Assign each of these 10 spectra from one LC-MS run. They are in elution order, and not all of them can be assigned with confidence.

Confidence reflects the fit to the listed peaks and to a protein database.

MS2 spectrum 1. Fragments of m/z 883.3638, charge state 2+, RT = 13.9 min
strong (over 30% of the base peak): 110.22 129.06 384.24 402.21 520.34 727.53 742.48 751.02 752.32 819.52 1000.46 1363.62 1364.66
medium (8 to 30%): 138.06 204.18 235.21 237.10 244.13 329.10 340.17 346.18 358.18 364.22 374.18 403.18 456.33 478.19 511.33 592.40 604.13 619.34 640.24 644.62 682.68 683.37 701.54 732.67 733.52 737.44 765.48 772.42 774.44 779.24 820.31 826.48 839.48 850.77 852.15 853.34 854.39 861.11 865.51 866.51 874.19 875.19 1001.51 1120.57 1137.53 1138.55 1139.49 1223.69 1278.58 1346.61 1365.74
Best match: TYHPEHFTC[Carbamidomethyl]NNC[Carbamidomethyl]GK selected as M+1
Estimated confidence: near certain, 99%
PTMs: carbamidomethylation on C9 and carbamidomethylation on C12
Share of listed intensity explained: 53%
Bonds covered: 10 of 13
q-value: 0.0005
Protein: Uncharacterized protein (A0A913WTC2)
Species: Exaiptasia diaphana
Assigned peaks: 402.21 is b3, 1364.66 is y11 isotope, 1363.62 is y11, 129.06 is y1-H2O, 752.32 is y6, 384.24 is b3-H2O, 1000.46 is y8, 751.02 is y12++, 110.22 is imm. H, 364.22 is y3, 1137.53 is y9, 403.18 is b3 isotope, 853.34 is y7, 874.19 is precursor-H2O++, 1138.55 is y9 isotope, 737.44 is a6, 701.54 is b11++, 204.18 is y2, 237.10 is a2, 1001.51 is y8 isotope, 346.18 is y3-H2O, 1346.61 is y11-NH3, 478.19 is y4, 765.48 is b6, 374.18 is a3, 854.39 is y7 isotope, 592.40 is y5

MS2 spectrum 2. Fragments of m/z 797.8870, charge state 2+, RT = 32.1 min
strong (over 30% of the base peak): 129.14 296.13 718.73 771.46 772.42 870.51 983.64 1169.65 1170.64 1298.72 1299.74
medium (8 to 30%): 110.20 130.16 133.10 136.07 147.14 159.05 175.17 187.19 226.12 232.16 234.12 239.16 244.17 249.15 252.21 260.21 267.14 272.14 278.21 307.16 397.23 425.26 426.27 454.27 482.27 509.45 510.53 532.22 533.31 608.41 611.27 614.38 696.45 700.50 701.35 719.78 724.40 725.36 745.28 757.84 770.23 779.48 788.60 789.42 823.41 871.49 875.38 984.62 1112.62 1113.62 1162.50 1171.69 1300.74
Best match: GTHEGELVYVNYGR selected as M+1
Estimated confidence: near certain, 99%
PTMs: none
Share of listed intensity explained: 60%
Bonds covered: 11 of 13
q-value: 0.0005
Assigned peaks: 1169.65 is y10, 1170.64 is y10 isotope, 771.46 is y6, 1298.72 is y11, 718.73 is y12++, 296.13 is b3, 870.51 is y7, 983.64 is y8, 772.42 is y6 isotope, 871.49 is y7 isotope, 425.26 is b4, 984.62 is y8 isotope, 509.45 is y4, 175.17 is y1, 278.21 is b3-H2O, 608.41 is y5, 788.60 is precursor-H2O++, 611.27 is b6, 724.40 is b7, 136.07 is imm. Y, 1112.62 is y9, 482.27 is b5, 397.23 is a4, 1113.62 is y9 isotope, 823.41 is b8, 232.16 is y2, 110.20 is imm. H, 454.27 is a5, 696.45 is a7, 159.05 is b2

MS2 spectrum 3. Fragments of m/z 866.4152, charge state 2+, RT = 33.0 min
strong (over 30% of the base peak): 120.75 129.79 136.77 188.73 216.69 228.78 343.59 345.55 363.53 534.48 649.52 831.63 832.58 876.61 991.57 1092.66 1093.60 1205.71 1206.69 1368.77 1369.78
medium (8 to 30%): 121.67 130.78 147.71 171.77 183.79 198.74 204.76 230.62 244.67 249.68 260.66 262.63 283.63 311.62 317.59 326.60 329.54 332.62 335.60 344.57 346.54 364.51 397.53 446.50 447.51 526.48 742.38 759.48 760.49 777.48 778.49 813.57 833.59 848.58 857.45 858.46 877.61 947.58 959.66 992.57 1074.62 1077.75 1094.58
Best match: NTFYITDVQDSDKGK selected as M+1
Estimated confidence: near certain, 99%
PTMs: none
Share of listed intensity explained: 34%
Bonds covered: 8 of 14
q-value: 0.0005
Protein: Uncharacterized protein (A0A913Y3E8)
Species: Exaiptasia diaphana
Assigned peaks: 1092.66 is y10, 1093.60 is y10 isotope, 1205.71 is y11, 1206.69 is y11 isotope, 876.61 is y8, 534.48 is y5, 1368.77 is y12, 991.57 is y9, 649.52 is y6, 1369.78 is y12 isotope, 526.48 is b4, 777.48 is y7, 877.61 is y8 isotope, 992.57 is y9 isotope, 760.49 is y7-NH3, 759.48 is y7-H2O, 1074.62 is y10-H2O, 778.49 is y7 isotope

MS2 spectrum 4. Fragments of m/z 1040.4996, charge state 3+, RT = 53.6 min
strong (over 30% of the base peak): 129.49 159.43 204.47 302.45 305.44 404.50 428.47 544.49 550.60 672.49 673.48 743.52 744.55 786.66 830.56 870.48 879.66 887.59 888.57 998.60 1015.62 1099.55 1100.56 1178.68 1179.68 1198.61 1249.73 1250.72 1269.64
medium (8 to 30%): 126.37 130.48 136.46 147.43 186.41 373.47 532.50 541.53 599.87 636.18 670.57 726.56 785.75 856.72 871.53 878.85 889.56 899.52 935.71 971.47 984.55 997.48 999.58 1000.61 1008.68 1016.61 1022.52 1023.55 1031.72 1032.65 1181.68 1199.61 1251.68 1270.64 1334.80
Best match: TGRNDQPTNDVASVDWIAYQGSPNGAVTGK selected as M+1
Estimated confidence: near certain, 99%
PTMs: none
Share of listed intensity explained: 58%
Bonds covered: 17 of 29
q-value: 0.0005
Assigned peaks: 887.59 is y10, 743.52 is y8, 672.49 is b6, 1249.73 is y13, 888.57 is y10 isotope, 1178.68 is y12, 1099.55 is b10, 1250.72 is y13 isotope, 744.55 is y8 isotope, 305.44 is y3, 550.60 is b10++, 1179.68 is y12 isotope, 544.49 is b5, 1198.61 is b11, 830.56 is y9, 673.48 is b6 isotope, 1015.62 is y11, 870.48 is b8, 404.50 is y4, 1100.56 is b10 isotope, 1269.64 is b12, 1199.61 is b11 isotope, 532.50 is y6, 1181.68 is b11-NH3, 1016.61 is y11 isotope, 871.53 is b8 isotope, 984.55 is b9, 935.71 is b17++, 726.56 is y8-NH3, 1270.64 is b12 isotope, 878.85 is b16++, 599.87 is b11++

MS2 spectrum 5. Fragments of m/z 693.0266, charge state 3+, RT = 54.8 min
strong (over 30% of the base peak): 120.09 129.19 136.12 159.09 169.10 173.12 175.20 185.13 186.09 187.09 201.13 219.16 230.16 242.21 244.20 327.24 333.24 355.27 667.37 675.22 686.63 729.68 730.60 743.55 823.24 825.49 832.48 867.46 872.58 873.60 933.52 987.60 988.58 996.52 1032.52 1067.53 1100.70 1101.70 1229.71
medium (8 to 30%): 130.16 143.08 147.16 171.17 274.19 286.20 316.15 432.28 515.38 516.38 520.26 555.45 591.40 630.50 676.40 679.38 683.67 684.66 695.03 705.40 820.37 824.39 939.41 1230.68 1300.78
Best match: GQM[Oxidation]VSVSAAELDELDLKVR selected as M+1
Estimated confidence: near certain, 99%
PTMs: oxidation on M3
Share of listed intensity explained: 35%
Bonds covered: 15 of 18
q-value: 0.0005
Assigned peaks: 987.60 is y8, 186.09 is b2, 667.37 is b13++, 823.24 is y15++, 1100.70 is y9, 175.20 is y1, 872.58 is y7, 333.24 is b3, 1229.71 is y10, 686.63 is y12++, 988.58 is y8 isotope, 169.10 is b2-NH3, 1101.70 is y9 isotope, 743.55 is y6, 520.26 is y14+++, 515.38 is y4, 630.50 is y5, 274.19 is y2, 316.15 is b3-NH3, 1300.78 is y11, 1230.68 is y10 isotope, 432.28 is b4, 705.40 is b7

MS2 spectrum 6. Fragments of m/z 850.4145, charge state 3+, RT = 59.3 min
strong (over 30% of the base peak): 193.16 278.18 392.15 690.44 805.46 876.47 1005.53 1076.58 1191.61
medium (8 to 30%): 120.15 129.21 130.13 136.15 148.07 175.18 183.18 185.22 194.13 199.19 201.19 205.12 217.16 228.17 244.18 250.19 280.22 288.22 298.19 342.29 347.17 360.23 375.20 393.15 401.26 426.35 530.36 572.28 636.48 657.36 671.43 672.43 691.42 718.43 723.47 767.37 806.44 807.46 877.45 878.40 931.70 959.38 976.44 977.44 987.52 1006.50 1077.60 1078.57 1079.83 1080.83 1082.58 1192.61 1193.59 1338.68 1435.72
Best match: [Carbamidomethyl]-YGNPTVKPISPFDAEADC[Carbamidomethyl]ELLR
Estimated confidence: likely, 70%
Assigned peaks: 193.16 is a1, 876.47 is y7, 1076.58 is y9, 690.44 is y5, 278.18 is b2, 392.15 is b3, 1191.61 is y10, 1005.53 is y8, 805.46 is y6, 877.45 is y7 isotope, 1192.61 is y10 isotope, 1006.50 is y8 isotope, 1079.83 is y19++, 175.18 is y1, 136.15 is imm. Y, 691.42 is y5 isotope, 1077.60 is y9 isotope, 120.15 is imm. F, 1435.72 is y12, 806.44 is y6 isotope, 572.28 is b5-H2O, 1338.68 is y11, 288.22 is y2, 718.43 is y12++, 401.26 is y3, 201.19 is y3++, 530.36 is y4, 250.19 is a2, 375.20 is b3-NH3, 987.52 is y8-H2O, 393.15 is b3 isotope

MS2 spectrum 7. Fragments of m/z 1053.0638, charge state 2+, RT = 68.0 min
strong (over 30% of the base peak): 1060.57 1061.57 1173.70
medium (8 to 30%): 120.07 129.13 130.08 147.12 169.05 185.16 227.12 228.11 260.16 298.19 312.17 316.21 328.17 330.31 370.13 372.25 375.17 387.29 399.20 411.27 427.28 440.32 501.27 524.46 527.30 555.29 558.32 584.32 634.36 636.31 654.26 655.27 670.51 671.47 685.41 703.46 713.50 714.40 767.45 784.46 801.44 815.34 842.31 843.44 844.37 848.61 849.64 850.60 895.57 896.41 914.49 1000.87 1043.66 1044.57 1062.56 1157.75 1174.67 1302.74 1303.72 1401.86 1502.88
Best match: TTLASQTVEIPDDVQVFLK selected as M+1
Estimated confidence: near certain, 99%
PTMs: none
Share of listed intensity explained: 48%
Bonds covered: 11 of 18
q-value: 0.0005
Protein: Large ribosomal subunit protein uL6 (A0A913Y6I0)
Species: Exaiptasia diaphana
Assigned peaks: 1060.57 is y9, 1061.57 is y9 isotope, 1173.70 is y10, 298.19 is b3-H2O, 1302.74 is y11, 1174.67 is y10 isotope, 129.13 is y1-H2O, 634.36 is y5, 1303.72 is y11 isotope, 185.16 is b2-H2O, 387.29 is b4, 147.12 is y1, 685.41 is b7-H2O, 848.61 is y7, 316.21 is b3, 703.46 is b7, 784.46 is b8-H2O, 120.07 is imm. F, 1044.57 is b10, 260.16 is y2, 1043.66 is precursor-H2O++, 914.49 is b9-NH3, 584.32 is b6-H2O, 1502.88 is y13, 1401.86 is y12

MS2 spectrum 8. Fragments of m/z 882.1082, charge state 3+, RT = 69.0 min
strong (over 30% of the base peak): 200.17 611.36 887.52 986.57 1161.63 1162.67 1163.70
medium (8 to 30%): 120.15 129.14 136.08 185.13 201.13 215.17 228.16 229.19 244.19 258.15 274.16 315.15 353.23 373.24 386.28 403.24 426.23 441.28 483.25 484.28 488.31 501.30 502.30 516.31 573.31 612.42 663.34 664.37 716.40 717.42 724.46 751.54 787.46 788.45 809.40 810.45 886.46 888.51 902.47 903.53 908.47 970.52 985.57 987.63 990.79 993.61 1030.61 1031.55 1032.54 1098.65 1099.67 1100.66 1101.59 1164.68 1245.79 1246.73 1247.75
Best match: ELQEYFGQFGELTDVYIPKPNR selected as M+1
Estimated confidence: near certain, 99%
PTMs: none
Share of listed intensity explained: 23%
Bonds covered: 7 of 21
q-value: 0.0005
Protein: RRM domain-containing protein (A0A913X3R8)
Species: Exaiptasia diaphana
Assigned peaks: 986.57 is y8, 887.52 is y7, 611.36 is y5, 987.63 is y8 isotope, 888.51 is y7 isotope, 120.15 is imm. F, 612.42 is y5 isotope, 353.23 is b3-H2O, 483.25 is b4-NH3, 663.34 is b5, 724.46 is y6, 386.28 is y3, 136.08 is imm. Y, 215.17 is a2, 751.54 is y13++

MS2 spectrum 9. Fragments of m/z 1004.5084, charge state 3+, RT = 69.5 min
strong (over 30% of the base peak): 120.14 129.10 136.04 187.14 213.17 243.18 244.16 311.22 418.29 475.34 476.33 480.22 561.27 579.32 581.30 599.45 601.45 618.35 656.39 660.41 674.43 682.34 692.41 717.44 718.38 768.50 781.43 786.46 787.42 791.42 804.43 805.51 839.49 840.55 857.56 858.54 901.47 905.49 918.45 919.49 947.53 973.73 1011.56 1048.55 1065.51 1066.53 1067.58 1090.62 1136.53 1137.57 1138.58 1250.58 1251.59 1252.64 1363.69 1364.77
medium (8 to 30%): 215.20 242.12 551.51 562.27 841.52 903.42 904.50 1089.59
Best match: QTATLTGLAPGSSYSLVLNAFNSGGQGPSSK selected as M+1
Estimated confidence: very likely, 90%
PTMs: none
Share of listed intensity explained: 43%
Bonds covered: 13 of 30
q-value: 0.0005
Assigned peaks: 475.34 is y5, 1065.51 is y11, 857.56 is b9, 839.49 is b9-H2O, 918.45 is y10, 804.43 is y9, 717.44 is y8, 1250.58 is y13, 136.04 is imm. Y, 858.54 is b9 isotope, 418.29 is y4, 660.41 is y7, 1364.77 is y14 isotope, 1363.69 is y14, 805.51 is y9 isotope, 1136.53 is y12, 973.73 is b20++, 476.33 is y5 isotope, 786.46 is b8, 1011.56 is b11, 768.50 is b8-H2O, 120.14 is imm. F, 904.50 is y18-H2O++

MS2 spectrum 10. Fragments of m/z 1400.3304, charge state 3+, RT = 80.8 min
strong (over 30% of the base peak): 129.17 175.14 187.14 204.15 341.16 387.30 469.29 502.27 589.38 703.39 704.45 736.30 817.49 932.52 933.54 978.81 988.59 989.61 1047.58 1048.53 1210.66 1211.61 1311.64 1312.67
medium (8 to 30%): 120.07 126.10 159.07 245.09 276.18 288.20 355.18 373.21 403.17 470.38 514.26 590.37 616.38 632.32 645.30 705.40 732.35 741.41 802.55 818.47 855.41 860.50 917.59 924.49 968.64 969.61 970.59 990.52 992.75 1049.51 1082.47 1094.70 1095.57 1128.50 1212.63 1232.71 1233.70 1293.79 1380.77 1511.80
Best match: SVVSFKPTAAPFFSFDNLNNATEDSLSTYDDLDSDVIR selected as M+1
Estimated confidence: very likely, 95%
PTMs: none
Share of listed intensity explained: 65%
Bonds covered: 19 of 37
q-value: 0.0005
Protein: ATP synthase subunit gamma (A0A913X804)
Species: Exaiptasia diaphana
Assigned peaks: 988.59 is b10, 1047.58 is y9, 1210.66 is y10, 589.38 is y5, 932.52 is y8, 704.45 is y6, 989.61 is b10 isotope, 1211.61 is y10 isotope, 1311.64 is y11, 1048.53 is y9 isotope, 817.49 is y7, 1312.67 is y11 isotope, 502.27 is y4, 175.14 is y1, 387.30 is y3, 978.81 is b18++, 933.54 is y8 isotope, 187.14 is b2, 917.59 is b9, 355.18 is b4-H2O, 1232.71 is b12, 590.37 is y5 isotope, 970.59 is b10-H2O, 159.07 is a2, 705.40 is y6 isotope, 120.07 is imm. F, 1380.77 is y12-H2O, 1233.70 is b12 isotope, 373.21 is b4, 1128.50 is b21++, 818.47 is y7 isotope, 288.20 is y2, 1511.80 is y13

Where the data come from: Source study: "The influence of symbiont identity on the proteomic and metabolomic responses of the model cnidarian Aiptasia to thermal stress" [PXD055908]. organism=Exaiptasia diaphana. Experimental condition: material: host tissue fraction (symbionts removed). The sample was digested using trypsin. Setup: Orbitrap Fusion Lumos, HCD. The fragment scans are low resolution (about ±0.5 m/z).